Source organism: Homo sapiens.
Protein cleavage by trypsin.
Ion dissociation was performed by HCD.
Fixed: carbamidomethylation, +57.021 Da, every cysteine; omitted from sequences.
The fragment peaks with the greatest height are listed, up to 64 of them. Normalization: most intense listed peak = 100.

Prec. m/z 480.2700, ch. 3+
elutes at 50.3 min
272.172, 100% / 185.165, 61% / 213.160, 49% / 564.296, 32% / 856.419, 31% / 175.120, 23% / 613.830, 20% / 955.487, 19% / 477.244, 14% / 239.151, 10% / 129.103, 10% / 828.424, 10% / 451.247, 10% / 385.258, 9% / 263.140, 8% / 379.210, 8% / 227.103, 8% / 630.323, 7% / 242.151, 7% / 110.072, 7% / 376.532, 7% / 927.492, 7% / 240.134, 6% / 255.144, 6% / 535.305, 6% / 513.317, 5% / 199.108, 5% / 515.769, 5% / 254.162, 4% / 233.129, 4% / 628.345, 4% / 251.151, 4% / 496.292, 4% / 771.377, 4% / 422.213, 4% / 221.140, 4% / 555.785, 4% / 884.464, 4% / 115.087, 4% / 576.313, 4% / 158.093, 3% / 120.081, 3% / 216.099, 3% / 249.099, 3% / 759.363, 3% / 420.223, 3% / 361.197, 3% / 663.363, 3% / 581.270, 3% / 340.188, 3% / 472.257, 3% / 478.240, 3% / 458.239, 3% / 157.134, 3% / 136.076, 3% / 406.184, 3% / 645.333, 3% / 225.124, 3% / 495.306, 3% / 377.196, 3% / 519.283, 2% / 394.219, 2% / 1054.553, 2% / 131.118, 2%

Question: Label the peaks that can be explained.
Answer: {"175.120": "y1", "272.172": "y2", "458.239": "y4", "451.247": "y8²⁺", "515.769": "y9²⁺", "564.296": "y10²⁺", "376.532": "y10³⁺", "613.830": "y11²⁺", "663.363": "y12²⁺", "213.160": "b2", "158.093": "y1-NH3", "254.162": "y2-H2O", "255.144": "y2-NH3", "771.377": "y7-NH3", "884.464": "y8-NH3", "555.785": "y10-NH3²⁺", "185.165": "a2", "199.108": "int. PE-CO", "227.103": "int. PE", "340.188": "int. PEL"}

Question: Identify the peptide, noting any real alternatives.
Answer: LVVPELSSRGEPR [90%]